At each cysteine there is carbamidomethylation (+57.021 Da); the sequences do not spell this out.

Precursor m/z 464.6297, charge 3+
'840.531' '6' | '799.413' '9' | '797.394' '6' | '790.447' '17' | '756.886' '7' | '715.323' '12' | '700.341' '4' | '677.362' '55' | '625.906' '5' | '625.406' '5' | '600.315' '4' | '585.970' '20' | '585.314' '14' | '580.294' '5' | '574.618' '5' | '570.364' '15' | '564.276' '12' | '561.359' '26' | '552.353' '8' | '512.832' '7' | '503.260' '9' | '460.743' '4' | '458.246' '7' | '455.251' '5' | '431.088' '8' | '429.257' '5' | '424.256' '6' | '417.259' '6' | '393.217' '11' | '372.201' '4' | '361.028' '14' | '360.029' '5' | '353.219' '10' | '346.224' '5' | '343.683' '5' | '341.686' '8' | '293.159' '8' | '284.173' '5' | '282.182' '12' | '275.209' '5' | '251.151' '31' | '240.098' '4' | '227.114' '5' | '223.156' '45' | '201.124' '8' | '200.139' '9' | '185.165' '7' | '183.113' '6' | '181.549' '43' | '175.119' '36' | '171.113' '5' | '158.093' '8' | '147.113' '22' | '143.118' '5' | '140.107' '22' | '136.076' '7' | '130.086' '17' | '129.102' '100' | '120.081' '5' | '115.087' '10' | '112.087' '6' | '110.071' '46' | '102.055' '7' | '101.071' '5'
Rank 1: AAKPK(+56.03)AAKPK(+56.03)AAK
Reliability: doubtful, 35%
Next best: AAKPKAAK(+56.03)PK(+56.03)AAK (doubtful, 5%)
Positional isomers that this scan does not fully resolve.
Observed mass: 1390.867 Da
Peak annotations (first sequence):
129.102	y1-H2O
561.359	y10++
147.113	y1
130.086	y1-NH3
570.364	y5
115.087	a2
200.139	y2-H2O
201.124	y2-NH3
552.353	b5
512.832	y9++
840.531	y8
625.906	y11++ M+1
625.406	y11++

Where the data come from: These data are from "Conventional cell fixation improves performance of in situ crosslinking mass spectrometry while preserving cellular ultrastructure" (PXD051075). The study covers Escherichia coli and Homo sapiens. Conditions of this sample: strain: A549; material: cells; treatment: 4% formaldehyde fixation; dose: 1 mM labeling reagent; time: 30 min labeling; medium: Ham's F-12K with 10% FBS. The digestion used trypsin. Mass spectrometer: Orbitrap Eclipse. Fragmentation method: HCD.